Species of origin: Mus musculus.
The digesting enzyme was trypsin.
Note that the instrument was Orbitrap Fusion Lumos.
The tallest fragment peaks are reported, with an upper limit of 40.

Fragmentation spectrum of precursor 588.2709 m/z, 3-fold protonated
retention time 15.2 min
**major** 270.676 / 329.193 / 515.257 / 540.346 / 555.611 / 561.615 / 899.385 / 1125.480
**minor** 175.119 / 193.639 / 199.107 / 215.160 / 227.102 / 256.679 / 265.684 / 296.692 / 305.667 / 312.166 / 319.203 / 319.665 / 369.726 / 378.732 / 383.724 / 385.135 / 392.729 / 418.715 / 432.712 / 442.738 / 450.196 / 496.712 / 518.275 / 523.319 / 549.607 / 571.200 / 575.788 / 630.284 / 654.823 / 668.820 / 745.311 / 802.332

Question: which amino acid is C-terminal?
R = arginine.

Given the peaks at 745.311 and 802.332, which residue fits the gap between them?
The peaks are 57.021 apart, matching glycine (G) with residue mass 57.021.

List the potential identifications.
[TMT6plex]-RAT[Phospho]PEPGDDGEPGR, 0.99

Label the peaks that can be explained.
175.119: y1
193.639: b1++
199.107: internal-PE-CO
227.102: internal-PE
270.676: b3-H3PO4++
312.166: y3-NH3
319.203: b4-H3PO4++
319.665: b3++
329.193: y3
383.724: b5-H3PO4++
385.135: internal-PGDD
432.712: b5++
450.196: y9++
515.257: y5
518.275: b8-H3PO4++
540.346: b3-H3PO4
555.611: precursor-H3PO4+++
571.200: internal-PGDDGE
575.788: b9-H3PO4++
630.284: y6
668.820: b11-H3PO4++
745.311: y7
802.332: y8
899.385: y9
1125.480: y11

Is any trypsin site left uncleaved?
1, namely after R1.

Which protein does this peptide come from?
Isoform 5 of Rho guanine nucleotide exchange factor 1 (Arhgef1, Q61210-5), residues 430 to 443; it is shared, with other genes numbering 1.

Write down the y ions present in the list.
y1, y3, y5, y6, y7, y8, y9 and y11.